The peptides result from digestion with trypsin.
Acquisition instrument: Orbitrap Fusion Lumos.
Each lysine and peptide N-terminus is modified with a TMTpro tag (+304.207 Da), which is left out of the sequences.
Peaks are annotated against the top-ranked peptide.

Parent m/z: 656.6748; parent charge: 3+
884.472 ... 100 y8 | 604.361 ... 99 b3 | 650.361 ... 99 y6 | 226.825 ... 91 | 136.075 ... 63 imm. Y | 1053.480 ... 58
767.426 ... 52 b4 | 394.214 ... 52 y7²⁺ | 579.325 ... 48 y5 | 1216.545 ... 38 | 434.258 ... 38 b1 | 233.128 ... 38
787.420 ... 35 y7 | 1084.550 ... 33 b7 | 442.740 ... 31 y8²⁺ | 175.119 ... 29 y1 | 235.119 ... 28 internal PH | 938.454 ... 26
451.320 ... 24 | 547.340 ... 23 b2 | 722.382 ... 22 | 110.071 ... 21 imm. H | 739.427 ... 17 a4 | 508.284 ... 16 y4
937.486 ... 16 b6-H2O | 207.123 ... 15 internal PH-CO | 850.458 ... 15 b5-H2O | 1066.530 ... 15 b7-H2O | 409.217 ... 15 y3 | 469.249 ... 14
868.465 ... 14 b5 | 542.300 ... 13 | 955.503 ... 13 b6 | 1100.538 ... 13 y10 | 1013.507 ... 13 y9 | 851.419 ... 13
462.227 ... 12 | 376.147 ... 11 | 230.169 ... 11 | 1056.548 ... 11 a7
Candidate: ELGYTSEPHAAVAYR
Assignment confidence: very high
Modified residues: only the fixed ones
Chemical formula: C82[13C]7H135N21[15N]2O27
Monoisotopic mass: 1967.0073 Da
Precursor error: -2.4 ppm